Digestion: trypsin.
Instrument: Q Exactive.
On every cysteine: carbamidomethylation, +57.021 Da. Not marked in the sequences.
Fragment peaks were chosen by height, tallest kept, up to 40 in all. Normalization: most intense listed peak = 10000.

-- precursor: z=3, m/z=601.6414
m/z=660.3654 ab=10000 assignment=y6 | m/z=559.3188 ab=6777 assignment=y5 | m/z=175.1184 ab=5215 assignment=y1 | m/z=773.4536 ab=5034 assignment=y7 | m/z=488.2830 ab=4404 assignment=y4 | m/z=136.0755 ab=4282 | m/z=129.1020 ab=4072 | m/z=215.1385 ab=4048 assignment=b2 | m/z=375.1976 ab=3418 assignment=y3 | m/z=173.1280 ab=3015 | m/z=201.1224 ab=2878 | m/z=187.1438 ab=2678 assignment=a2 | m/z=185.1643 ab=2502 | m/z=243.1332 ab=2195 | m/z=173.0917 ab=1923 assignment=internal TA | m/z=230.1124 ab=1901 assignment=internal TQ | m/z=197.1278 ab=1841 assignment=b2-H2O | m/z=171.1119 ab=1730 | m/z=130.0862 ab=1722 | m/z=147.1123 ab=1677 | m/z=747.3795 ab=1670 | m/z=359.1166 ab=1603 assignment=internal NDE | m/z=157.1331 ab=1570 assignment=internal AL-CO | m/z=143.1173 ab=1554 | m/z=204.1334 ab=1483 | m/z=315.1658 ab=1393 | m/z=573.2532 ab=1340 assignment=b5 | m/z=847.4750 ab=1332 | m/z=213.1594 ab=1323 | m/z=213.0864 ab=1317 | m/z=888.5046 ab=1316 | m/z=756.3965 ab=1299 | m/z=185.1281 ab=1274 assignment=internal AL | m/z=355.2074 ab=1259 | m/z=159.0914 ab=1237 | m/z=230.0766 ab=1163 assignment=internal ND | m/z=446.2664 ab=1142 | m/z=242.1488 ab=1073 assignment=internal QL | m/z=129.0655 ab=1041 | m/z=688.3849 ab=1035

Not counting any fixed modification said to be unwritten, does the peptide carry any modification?
No modifications to list.

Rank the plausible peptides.
LTNDEVETQLTALAER
Match probability: 99%
Runners-up: n/a